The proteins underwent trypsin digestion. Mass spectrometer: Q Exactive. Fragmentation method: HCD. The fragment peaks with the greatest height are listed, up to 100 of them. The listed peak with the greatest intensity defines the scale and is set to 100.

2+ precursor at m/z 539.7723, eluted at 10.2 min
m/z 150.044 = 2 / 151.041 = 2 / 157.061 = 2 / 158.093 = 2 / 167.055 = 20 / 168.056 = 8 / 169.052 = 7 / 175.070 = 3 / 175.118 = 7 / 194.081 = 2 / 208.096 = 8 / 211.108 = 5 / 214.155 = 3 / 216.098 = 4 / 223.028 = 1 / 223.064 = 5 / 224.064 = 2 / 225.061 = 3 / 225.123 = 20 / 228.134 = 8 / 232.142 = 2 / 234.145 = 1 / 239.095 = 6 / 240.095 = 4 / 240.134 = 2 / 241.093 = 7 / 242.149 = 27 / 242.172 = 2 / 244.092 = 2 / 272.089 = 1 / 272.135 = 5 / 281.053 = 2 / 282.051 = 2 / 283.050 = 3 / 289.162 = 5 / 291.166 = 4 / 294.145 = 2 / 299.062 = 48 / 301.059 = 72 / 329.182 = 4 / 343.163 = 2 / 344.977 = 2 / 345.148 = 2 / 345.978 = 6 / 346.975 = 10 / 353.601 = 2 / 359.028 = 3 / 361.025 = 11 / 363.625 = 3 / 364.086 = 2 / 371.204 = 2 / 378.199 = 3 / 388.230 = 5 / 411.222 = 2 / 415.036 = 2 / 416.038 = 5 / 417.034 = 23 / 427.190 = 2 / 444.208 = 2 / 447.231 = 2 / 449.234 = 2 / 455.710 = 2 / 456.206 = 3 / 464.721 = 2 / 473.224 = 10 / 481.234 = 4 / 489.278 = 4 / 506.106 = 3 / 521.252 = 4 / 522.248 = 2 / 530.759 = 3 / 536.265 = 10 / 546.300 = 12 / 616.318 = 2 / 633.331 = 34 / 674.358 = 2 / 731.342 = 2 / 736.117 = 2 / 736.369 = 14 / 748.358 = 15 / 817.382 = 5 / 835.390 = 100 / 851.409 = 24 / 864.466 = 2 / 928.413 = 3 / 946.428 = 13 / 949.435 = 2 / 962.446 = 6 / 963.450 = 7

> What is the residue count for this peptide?
11 residues long.

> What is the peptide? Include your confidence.
VQDTVSASGSK - 99%

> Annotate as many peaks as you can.
m/z 851.409: y9+
m/z 225.123: y5++
m/z 736.369: y8+
m/z 536.265: y6+
m/z 228.134: b2+
m/z 963.450: y10-NH3+ M+1
m/z 962.446: y10-NH3+
m/z 211.108: b2-NH3+
m/z 481.234: y10-H2O++
m/z 291.166: y3+
m/z 378.199: y4+
m/z 530.759: precursor-H2O++
m/z 343.163: b3+
m/z 449.234: y5+
m/z 427.190: b4-NH3+
m/z 444.208: b4+
m/z 234.145: y2+

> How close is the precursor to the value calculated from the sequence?
Error in ppm: -0.2 (calculated m/z 539.7724).

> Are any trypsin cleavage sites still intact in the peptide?
None present.

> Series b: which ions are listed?
b2, b3 and b4.